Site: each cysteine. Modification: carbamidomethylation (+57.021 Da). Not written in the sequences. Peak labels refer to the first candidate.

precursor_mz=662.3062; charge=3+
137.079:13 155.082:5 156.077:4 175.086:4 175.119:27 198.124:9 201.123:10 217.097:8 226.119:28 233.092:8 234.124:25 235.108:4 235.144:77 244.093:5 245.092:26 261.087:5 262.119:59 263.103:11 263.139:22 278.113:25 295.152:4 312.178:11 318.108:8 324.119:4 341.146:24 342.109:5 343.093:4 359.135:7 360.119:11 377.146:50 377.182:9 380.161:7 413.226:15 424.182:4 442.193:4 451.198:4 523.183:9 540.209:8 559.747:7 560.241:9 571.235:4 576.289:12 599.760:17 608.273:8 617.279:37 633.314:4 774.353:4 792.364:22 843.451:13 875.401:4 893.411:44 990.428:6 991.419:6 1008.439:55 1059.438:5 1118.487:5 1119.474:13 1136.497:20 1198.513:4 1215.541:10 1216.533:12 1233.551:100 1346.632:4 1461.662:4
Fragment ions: 175.119 (y(1)+ +R), 312.178 (y(2)+ +H), 413.226 (y(3)+ +T), 576.289 (y(4)+ +Y), 792.364 (y(6)+ +ES), 893.411 (y(7)+ +T), 1008.439 (y(8)+ +D), 1136.497 (y(9)+ +Q), 1233.551 (y(10)+ +P), 617.279 (y(10)++), 1346.632 (y(11)+ +I), 1461.662 (y(12)+ +D), 263.139 (b(2)+ +VY), 377.182 (b(3)+ +N), 295.152 (y(2)-NH3+), 774.353 (y(6)-H2O+), 875.401 (y(7)-H2O+), 990.428 (y(8)-H2O+), 991.419 (y(8)-NH3+), 1118.487 (y(9)-H2O+), 1119.474 (y(9)-NH3+), 559.747 (y(9)-H2O++), 560.241 (y(9)-NH3++), 1215.541 (y(10)-H2O+), 1216.533 (y(10)-NH3+), 608.273 (y(10)-H2O++), 235.144 (a(2)+), 198.124 (int. PQ-CO), 226.119 (int. PQ), 234.124 (int. NF-CO), 235.108 (int. FD-CO), 244.093 (int. QD), 262.119 (int. NF), 263.103 (int. FD), 278.113 (int. YN), 341.146 (int. PQD), 377.146 (int. NFD), 442.193 (int. PQDT), 540.209 (int. YNFD), 571.235 (int. PQDTE)
Peptide call: VYNFDIPQDTESYTHR [secure, 99%]
Theoretical neutral mass: 1983.8963 Da | Precursor error: +0.3 ppm | Share of listed intensity explained: 81% | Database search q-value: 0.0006 | Protein match: DEAD-box ATP-dependent RNA helicase CshA (cshA, Q99SH6) | Peptide ends: one end was not made by the enzyme

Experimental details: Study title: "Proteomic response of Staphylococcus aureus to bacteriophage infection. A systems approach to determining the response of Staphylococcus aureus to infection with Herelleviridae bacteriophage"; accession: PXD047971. Sample origin: Staphylococcus aureus. The sample: strain: SA191REV (sequence type 239); material: cells; medium: LB. Digestion protease: trypsin. MS instrument: Q Exactive HF.